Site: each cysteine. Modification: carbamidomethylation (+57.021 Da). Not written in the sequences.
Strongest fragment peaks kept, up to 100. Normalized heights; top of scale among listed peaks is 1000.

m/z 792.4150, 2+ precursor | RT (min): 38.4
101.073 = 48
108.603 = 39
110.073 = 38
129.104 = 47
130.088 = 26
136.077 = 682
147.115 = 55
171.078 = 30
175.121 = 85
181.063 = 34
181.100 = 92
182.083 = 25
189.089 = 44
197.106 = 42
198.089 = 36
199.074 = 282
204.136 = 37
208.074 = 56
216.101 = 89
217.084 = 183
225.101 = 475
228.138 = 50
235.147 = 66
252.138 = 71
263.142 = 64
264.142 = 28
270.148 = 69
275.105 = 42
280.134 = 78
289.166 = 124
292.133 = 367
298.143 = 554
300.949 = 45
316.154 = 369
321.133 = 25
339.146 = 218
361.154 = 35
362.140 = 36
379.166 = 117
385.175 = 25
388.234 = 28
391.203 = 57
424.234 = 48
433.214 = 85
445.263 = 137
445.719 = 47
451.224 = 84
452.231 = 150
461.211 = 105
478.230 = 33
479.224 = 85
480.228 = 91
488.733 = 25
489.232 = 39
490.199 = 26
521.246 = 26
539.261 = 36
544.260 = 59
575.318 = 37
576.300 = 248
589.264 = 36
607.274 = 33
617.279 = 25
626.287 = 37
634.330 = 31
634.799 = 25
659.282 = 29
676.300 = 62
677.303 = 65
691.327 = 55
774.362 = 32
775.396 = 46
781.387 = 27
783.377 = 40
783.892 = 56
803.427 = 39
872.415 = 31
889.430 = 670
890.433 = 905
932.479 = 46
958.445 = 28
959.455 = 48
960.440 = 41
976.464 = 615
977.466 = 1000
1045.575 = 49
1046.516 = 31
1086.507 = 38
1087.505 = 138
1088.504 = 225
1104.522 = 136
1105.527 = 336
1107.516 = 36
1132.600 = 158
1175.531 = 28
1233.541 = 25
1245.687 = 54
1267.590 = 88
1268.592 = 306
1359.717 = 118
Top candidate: SHNISLEEVNNTVK
Estimated probability: 99%
Could also be: nothing close
Chemical formula: C66H110N20O25; Calculated mass: 1582.7951 Da; Error: +12.8 ppm; Share of listed intensity explained: 18%; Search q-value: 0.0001; Neutral mass: 1582.815 Da; Residues whose order the peaks leave open: S1-H2, E8-V9, N10-V13
Peak assignments: [(225.101, "b2"), (1105.527, "b10-H2O"), (339.146, "b3"), (1132.600, "y10"), (452.231, "b4"), (1359.717, "y12"), (391.203, "b7 2+"), (783.892, "parent-NH3 2+"), (147.115, "y1"), (1245.687, "y11"), (1045.575, "y9"), (424.234, "a4"), (129.104, "y1-H2O"), (932.479, "y8"), (197.106, "a2"), (803.427, "y7"), (110.073, "H immonium"), (575.318, "y5"), (539.261, "b5"), (634.330, "b6-H2O"), (781.387, "b7"), (521.246, "b5-H2O"), (130.088, "y1-NH3"), (321.133, "b3-H2O")]
Looks chimeric with: ESVYQSPTDMGVNR [z=2] - y1 175.121, b2 217.084, y2 289.166, b3 316.154, y3 388.234, y5 576.300, y6 691.327, y8 889.430, y9 976.464, y10 1104.522, y11 1267.590

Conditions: Digested with trypsin. Data were collected with HCD fragmentation on Q Exactive HF-X.